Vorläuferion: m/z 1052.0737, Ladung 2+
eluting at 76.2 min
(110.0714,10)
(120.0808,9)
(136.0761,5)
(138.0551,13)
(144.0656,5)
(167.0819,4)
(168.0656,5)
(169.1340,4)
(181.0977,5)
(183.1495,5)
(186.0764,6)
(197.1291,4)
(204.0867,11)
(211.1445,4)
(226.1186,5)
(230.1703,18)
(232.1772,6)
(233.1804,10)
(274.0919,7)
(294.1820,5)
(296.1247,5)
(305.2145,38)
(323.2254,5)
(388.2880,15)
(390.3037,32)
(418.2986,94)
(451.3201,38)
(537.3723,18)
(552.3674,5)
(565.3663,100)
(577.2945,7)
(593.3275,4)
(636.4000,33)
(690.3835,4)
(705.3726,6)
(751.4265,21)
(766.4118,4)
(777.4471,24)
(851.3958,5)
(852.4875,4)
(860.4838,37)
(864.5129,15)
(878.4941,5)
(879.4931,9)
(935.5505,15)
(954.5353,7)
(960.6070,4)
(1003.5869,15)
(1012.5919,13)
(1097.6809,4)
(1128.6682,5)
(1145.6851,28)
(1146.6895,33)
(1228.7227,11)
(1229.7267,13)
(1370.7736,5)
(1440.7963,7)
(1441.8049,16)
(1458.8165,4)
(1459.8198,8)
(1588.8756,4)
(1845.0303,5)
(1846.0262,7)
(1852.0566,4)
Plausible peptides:
- (+304.21)-LFPDT(+79.97)PLALDANK(+304.21) (0.99)
Calculated mass: 2102.1310 Da | Mass error: +0.9 ppm | Matched intensity: 66% | Species: Homo sapiens | Residues whose order the peaks leave open: P3-D4, P6-L7, A11-N12
Peak labels: 565.3663 -> b2 | 418.2986 -> b1 | 305.2145 -> intact tag | 451.3201 -> y1 | 860.4838 -> b5-H3PO4 | 636.4000 -> y3 | 1146.6895 -> y8 isotope | 390.3037 -> a1 | 1145.6851 -> y8 | 777.4471 -> b4 | 751.4265 -> y4 | 537.3723 -> a2 | 935.5505 -> y6 | 864.5129 -> y5 | 1229.7267 -> y9-H3PO4 isotope | 1228.7227 -> y9-H3PO4 | 120.0808 -> immonium F | 1440.7963 -> b11-H3PO4 | 1128.6682 -> y8-NH3 | 183.1495 -> internal PL-CO | 211.1445 -> internal PL

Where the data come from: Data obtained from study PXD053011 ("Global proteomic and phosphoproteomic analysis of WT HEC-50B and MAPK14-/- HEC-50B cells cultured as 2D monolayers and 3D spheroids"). The sample was sourced from Homo sapiens. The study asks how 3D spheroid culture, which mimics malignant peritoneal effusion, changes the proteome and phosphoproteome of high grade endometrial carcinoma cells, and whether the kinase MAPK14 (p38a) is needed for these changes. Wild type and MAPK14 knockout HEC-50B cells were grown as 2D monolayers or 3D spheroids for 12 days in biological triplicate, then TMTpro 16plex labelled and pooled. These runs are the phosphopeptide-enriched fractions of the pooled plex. Sample details: strain: HEC-50B; material: cells; time: 12 days culture; extract: phosphopeptides (Fe-NTA enrichment); mixed conditions: wild type and MAPK14 knockout, 2D monolayer and 3D spheroid; fraction: 1. Digestion: trypsin. Fragmentation by HCD; spectra measured on Orbitrap Exploris 480.